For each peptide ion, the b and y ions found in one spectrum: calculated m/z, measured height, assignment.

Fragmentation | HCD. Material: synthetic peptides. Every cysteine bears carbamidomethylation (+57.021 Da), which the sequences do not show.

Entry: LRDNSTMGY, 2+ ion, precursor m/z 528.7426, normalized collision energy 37
182.081; 100 = y1 | 239.103; 65 = y2
270.192; 22 = b2 | 293.651; 2 = b5^2
370.143; 6 = y3 | 385.219; 47 = b3
499.262; 13 = b4 | 586.294; 10 = b5
687.342; 34 = b6 | 818.383; 22 = b7
875.404; 20 = b8

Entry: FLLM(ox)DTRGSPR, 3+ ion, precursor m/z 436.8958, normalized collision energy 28
175.119; 1 = y1 | 261.160; 10 = b2
272.172; 1 = y2 | 286.667; 1 = y5^2
337.191; 32 = y6^2 | 359.204; 1 = y3
374.244; 1 = b3 | 394.704; 4 = y7^2
416.225; 1 = y4 | 468.222; 15 = y8^2
521.279; 1 = b4 | 524.764; 100 = y9^2
581.306; 31 = y10^2 | 636.306; 1 = b5
788.401; 1 = y7

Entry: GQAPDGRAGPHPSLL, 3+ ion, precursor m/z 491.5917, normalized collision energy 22
132.102; 3 = y1 | 186.087; 32 = b2
245.186; 1 = y2 | 257.124; 14 = b3
429.271; 8 = y4 | 502.785; 10 = y10^2
522.752; 1 = b11^2 | 560.299; 2 = y11^2
608.825; 68 = y12^2 | 644.344; 100 = y13^2
671.337; 4 = b14^2